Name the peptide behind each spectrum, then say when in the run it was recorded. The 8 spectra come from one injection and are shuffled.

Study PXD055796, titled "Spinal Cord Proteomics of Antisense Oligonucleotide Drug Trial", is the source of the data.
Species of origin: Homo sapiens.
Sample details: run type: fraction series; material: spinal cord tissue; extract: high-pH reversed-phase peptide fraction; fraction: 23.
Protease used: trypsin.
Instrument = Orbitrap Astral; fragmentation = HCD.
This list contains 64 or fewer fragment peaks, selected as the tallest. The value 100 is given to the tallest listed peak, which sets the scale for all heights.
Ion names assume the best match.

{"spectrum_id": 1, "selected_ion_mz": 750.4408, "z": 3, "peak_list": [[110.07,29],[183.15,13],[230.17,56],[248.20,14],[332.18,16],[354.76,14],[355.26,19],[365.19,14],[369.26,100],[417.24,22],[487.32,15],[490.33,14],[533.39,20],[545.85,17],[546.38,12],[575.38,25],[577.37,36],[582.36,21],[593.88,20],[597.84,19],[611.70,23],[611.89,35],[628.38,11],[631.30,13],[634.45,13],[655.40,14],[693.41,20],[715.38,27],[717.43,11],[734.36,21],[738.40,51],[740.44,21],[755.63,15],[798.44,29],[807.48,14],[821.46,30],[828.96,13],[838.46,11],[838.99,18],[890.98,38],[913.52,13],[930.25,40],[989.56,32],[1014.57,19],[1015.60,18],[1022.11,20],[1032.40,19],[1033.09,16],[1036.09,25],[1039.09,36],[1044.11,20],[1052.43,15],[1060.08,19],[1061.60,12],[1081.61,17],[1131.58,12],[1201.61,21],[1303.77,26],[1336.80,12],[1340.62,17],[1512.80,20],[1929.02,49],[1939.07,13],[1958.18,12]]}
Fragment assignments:
417.24 y4
798.44 y7
1201.61 y12
1512.80 y15
369.26 b1^2
611.89 b6^2
655.40 b7^2
838.99 b11^2
1022.11 b14^2
717.43 b9-H2O^2
Interpretation: [TMTpro]-K[TMTpro]PLTSSSAAPQRPIST
Conf.: high
RT: 3.1 min

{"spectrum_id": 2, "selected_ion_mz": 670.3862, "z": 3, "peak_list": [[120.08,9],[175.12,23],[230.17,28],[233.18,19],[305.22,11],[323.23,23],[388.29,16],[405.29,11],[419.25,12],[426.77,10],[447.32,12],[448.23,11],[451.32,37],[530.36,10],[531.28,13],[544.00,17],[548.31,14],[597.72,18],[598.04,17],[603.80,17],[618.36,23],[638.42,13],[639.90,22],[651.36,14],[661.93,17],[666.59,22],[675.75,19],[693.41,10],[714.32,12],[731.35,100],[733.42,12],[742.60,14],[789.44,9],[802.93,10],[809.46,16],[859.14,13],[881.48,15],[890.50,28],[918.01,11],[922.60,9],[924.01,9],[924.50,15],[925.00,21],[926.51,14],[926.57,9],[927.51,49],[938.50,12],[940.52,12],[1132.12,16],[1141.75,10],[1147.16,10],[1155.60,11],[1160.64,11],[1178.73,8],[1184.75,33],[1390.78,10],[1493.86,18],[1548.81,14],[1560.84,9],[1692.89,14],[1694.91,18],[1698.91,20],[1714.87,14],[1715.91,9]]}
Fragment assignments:
175.12 y1
448.23 y3
731.35 y6
1390.78 y9
809.46 y11^2
733.42 b4
639.90 b6^2
918.01 b11^2
714.32 y6-NH3
Interpretation: [TMTpro]-SNLNLK[TMTpro]PGEC[Carbamidomethyl]LR
Conf.: high
RT: 4.5 min

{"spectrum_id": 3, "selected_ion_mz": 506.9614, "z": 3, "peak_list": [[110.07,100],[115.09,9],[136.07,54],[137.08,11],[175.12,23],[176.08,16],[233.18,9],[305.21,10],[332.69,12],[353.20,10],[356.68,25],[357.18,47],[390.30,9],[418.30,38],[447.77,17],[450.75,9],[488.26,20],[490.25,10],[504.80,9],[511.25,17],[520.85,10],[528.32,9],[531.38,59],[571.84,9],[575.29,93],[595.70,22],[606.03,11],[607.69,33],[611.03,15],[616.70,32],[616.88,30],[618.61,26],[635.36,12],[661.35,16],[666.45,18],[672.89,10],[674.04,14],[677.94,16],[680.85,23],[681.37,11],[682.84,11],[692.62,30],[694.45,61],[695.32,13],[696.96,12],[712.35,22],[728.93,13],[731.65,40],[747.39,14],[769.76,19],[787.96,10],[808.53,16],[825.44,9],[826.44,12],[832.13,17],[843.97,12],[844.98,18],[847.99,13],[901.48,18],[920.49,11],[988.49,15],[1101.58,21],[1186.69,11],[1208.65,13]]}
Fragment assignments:
175.12 y1
575.29 y6
712.35 y7
356.68 y7^2
825.44 y8
988.49 y9
1101.58 y10
418.30 b1
531.38 b2
694.45 b3
1186.69 b8
672.89 b10^2
695.32 y7-NH3
390.30 a1
666.45 a3
110.07 immonium H
136.07 immonium Y
305.21 tag ion
Interpretation: [TMTpro]-ILYLHGNAGTR
Conf.: high
RT: 3.6 min

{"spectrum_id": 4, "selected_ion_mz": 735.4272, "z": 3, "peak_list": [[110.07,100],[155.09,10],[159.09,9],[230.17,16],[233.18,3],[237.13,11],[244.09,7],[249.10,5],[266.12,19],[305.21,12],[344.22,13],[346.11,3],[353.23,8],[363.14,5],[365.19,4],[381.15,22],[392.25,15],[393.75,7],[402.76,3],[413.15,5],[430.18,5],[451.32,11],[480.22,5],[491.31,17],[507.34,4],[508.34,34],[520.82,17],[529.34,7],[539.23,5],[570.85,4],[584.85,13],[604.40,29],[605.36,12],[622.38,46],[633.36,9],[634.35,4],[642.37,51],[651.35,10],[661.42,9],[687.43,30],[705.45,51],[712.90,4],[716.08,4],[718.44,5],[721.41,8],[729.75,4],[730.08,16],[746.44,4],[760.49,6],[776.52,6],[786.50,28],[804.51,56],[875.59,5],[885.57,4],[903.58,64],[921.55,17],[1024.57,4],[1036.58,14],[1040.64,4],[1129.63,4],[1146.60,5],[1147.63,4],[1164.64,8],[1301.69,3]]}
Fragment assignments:
451.32 y1
508.34 y2
622.38 y3
921.55 y5
1036.58 y6
1164.64 y7
1301.69 y8
651.35 y8^2
392.25 b1
491.31 b2
604.40 b3
705.45 b4
804.51 b5
903.58 b6
1040.64 b7
520.82 b7^2
584.85 b8^2
642.37 b9^2
605.36 y3-NH3
718.44 y4-NH3
687.43 b4-H2O
786.50 b5-H2O
885.57 b6-H2O
633.36 b9-H2O^2
776.52 a5
875.59 a6
729.75 precursor-NH3^3
237.13 int. VH
244.09 int. QD
266.12 int. HQ
365.19 int. VHQ
381.15 int. HQD
480.22 int. VHQD
110.07 immonium H
159.09 immonium W
305.21 tag ion
Interpretation: [TMTpro]-SVLTVVHQDWLNGK[TMTpro]
Conf.: high
RT: 10.1 min

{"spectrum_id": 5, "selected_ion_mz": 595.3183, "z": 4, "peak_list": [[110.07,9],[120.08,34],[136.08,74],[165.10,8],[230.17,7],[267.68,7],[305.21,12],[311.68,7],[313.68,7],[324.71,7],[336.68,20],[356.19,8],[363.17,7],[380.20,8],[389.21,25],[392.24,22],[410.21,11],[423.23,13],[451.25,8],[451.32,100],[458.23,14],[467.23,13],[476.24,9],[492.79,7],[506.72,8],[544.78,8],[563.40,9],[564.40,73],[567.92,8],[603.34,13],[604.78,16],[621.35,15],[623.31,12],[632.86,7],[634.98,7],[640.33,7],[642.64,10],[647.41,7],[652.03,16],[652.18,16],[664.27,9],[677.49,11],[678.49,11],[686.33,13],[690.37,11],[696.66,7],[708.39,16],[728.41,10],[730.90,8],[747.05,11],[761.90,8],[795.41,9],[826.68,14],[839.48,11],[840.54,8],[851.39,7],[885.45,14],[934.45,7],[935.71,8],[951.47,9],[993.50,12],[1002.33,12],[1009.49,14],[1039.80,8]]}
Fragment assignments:
451.32 y1
564.40 y2
677.49 y3
840.54 y4
392.24 b1
621.35 b3
708.39 b4
795.41 b5
603.34 b3-H2O
690.37 b4-H2O
951.47 b7-H2O
363.17 int. SFQ
120.08 immonium F
136.08 immonium Y
305.21 tag ion
Interpretation: [TMTpro]-SQTSSSSFQYMYLLK[TMTpro]
Conf.: high
RT: 11.9 min

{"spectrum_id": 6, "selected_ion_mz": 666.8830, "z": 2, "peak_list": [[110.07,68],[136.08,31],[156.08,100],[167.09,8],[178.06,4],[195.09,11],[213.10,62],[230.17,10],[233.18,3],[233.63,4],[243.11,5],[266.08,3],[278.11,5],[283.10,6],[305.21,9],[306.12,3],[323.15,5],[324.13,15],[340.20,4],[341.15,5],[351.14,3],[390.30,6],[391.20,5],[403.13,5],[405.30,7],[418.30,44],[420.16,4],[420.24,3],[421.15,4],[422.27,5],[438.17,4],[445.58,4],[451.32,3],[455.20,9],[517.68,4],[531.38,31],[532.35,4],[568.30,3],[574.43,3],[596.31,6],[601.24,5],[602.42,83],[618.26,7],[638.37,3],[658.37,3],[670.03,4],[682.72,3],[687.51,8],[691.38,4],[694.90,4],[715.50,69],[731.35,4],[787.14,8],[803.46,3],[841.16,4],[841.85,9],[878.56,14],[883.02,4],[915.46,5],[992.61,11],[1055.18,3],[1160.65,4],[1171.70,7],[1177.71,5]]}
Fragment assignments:
156.08 y1
213.10 y2
341.15 y3
455.20 y4
618.26 y5
731.35 y6
915.46 y8
418.30 b1
531.38 b2
602.42 b3
715.50 b4
878.56 b5
992.61 b6
195.09 y2-H2O
323.15 y3-H2O
324.13 y3-NH3
438.17 y4-NH3
601.24 y5-NH3
1160.65 b8-NH3
390.30 a1
687.51 a4
658.37 precursor-NH3^2
243.11 int. NQ
278.11 int. YN
391.20 int. LYN
110.07 immonium H
136.08 immonium Y
305.21 tag ion
Interpretation: [TMTpro]-LLALYNQGH
Conf.: high
RT: 8.6 min

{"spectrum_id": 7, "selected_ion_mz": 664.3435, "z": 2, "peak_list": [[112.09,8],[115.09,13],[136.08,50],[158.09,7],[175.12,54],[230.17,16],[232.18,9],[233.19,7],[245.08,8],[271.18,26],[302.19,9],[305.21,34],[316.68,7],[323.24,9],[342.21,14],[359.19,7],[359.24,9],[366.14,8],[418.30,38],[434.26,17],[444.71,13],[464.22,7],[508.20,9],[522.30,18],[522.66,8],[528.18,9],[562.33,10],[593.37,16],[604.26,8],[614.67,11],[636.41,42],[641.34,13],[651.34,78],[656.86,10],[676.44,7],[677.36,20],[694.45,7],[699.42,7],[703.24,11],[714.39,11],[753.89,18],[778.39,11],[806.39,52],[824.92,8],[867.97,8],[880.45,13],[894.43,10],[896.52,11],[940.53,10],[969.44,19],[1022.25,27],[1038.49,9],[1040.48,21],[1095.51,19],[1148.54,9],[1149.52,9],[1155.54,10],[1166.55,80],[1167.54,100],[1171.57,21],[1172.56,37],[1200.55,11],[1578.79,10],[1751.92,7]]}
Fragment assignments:
175.12 y1
359.24 y3
522.30 y4
651.34 y5
894.43 y7
434.26 b1
806.39 b4
969.44 b5
1040.48 b6
158.09 y1-NH3
271.18 y2-NH3
342.21 y3-NH3
778.39 a4
112.09 immonium R-NH3
136.08 immonium Y
305.21 tag ion
Interpretation: [TMTpro]-EQDEYALR
Conf.: high
RT: 2.2 min

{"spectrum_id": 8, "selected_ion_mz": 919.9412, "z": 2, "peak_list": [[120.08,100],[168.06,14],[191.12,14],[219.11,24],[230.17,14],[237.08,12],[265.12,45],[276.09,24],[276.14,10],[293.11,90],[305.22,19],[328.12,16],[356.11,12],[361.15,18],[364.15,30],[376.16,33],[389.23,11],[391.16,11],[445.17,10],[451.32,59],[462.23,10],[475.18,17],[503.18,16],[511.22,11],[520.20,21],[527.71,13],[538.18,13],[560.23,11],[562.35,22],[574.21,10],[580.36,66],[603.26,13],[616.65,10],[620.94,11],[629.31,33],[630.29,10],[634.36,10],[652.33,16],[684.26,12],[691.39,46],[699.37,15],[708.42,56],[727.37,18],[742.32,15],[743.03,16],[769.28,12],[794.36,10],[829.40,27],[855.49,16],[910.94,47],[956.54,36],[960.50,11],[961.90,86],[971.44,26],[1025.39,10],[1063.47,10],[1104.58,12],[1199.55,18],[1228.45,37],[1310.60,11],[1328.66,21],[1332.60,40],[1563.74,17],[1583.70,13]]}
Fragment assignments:
451.32 y1
580.36 y2
708.42 y3
855.49 y4
956.54 y5
1328.66 y8
293.11 b2
364.15 b3
511.22 b4
562.35 y2-H2O
691.39 y3-NH3
829.40 y11-H2O^2
265.12 a2
910.94 precursor-H2O^2
191.12 int. AF-CO
219.11 int. AF
391.16 int. FQD
520.20 int. FQDE
120.08 immonium F
Interpretation: YEAFQDETFQEK[TMTpro]
Conf.: high
RT: 5.1 min